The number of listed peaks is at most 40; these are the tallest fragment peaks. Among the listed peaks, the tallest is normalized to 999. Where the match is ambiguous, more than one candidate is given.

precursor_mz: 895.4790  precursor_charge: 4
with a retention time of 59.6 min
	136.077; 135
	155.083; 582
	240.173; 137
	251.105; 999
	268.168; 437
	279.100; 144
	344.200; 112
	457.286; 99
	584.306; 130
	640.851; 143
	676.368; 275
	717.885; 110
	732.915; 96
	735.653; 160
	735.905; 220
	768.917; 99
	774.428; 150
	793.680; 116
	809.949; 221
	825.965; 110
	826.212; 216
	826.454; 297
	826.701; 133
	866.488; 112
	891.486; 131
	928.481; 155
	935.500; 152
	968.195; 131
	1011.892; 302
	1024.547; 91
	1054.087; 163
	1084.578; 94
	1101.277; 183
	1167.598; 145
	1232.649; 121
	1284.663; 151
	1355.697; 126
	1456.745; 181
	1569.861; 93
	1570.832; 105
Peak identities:
ion	m/z
y9+	928.48
y10+ +R	1084.58
y12+ +AE	1284.66
y13+ +A	1355.70
y14+ +T	1456.75
y25++	1232.65
y30+++	1011.89
b2+ +DY	279.10
a2+	251.11
int PGL	268.17
int PVF	344.20
int LPVF	457.29
imm Y	136.08
Best hit: DYPGLPVFLLGHSMGGAIAILTAAERPGHFAGMVL (0.60)
Measured neutral mass: 3577.887 Da

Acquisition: The sample comes from Homo sapiens. Frag. method: HCD.